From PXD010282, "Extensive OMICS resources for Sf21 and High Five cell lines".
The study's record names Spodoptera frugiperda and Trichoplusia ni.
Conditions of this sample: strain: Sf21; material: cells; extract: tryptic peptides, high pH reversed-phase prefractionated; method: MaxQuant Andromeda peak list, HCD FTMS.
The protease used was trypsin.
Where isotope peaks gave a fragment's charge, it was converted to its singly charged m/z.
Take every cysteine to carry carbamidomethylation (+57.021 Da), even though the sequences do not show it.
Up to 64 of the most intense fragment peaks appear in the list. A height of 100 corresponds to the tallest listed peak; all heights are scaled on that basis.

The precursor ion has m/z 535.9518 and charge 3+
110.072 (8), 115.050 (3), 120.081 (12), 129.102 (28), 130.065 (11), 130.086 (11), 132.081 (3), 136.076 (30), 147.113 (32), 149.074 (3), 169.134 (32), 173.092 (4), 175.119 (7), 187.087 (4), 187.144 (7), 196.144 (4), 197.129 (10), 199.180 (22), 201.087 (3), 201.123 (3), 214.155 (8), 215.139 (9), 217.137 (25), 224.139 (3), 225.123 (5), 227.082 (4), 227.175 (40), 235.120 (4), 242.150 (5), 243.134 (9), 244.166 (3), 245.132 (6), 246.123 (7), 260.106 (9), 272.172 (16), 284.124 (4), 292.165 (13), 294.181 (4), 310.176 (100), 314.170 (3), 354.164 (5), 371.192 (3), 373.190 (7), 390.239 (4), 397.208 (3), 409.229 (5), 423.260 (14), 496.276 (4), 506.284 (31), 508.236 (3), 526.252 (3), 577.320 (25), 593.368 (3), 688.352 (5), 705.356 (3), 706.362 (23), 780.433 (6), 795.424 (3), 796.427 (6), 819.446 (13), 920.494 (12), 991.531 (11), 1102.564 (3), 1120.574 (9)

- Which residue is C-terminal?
  R = arginine.

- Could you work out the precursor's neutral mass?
  It is 1604.834 Da, since (m/z − 1.00728) × 3 gives that value.

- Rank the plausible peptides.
  IMQLEATLEAPHPR
Estimated confidence: 99%

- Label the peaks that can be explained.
  * 110.07 = immonium H
* 175.12 = y1
* 217.14 = a2
* 245.13 = b2
* 272.17 = y2
* 314.17 = int(LEA)
* 371.19 = int(QLE)
* 373.19 = b3
* 409.23 = y3
* 506.28 = y4
* 577.32 = y5
* 688.35 = y6-H2O
* 706.36 = y6
* 819.45 = y7
* 920.49 = y8
* 991.53 = y9
* 1102.56 = y10-H2O
* 1120.57 = y10

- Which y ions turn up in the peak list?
  y1, y2, y3, y4, y5, y6, y7, y8, y9 and y10.

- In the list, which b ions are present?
  b2 and b3.

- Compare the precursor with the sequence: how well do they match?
  A theoretical m/z of 535.9521 puts the error at -0.6 ppm.

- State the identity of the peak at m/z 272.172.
  The peak at m/z 272.172 is assigned to y2, which represents the last 2 residues (PR), charge 1+.